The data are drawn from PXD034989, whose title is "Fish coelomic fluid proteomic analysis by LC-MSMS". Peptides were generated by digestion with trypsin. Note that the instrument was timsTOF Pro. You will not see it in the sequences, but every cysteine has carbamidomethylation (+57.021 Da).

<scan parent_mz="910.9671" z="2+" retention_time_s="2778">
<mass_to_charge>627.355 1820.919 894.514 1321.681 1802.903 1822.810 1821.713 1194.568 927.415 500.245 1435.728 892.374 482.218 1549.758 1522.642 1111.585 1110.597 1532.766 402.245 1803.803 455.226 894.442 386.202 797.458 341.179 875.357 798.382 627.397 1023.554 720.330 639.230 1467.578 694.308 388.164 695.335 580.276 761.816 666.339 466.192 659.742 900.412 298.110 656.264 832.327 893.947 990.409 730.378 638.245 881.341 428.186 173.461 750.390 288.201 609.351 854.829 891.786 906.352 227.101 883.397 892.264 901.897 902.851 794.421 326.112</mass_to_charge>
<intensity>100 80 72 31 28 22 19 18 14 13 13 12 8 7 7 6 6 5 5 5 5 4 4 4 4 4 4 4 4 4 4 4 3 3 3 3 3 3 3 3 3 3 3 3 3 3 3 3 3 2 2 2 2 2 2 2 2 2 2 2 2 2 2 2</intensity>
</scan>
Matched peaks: 227.101 (int EP) | 288.201 (y2) | 386.202 (b4) | 402.245 (y3) | 500.245 (b5) | 580.276 (b6-17) | 627.355 (y5) | 694.308 (b7-17) | 797.458 (y7) | 798.382 (b8) | 894.514 (y8) | 927.415 (b9) | 1023.554 (y9) | 1110.597 (y10) | 1194.568 (b12) | 1321.681 (y12) | 1435.728 (y13) | 1549.758 (y14) | 1820.919 (precursor)
First choice: TGINNPNSEPGIPQNLR
Reliability: 99%
Mods: none
Explained intensity: 64%
Bonds covered: 10 of 16
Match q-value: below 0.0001
Protein match: Vitamin K-dependent protein S (pros1, A0A6P6NPN4)
Residues: 98-114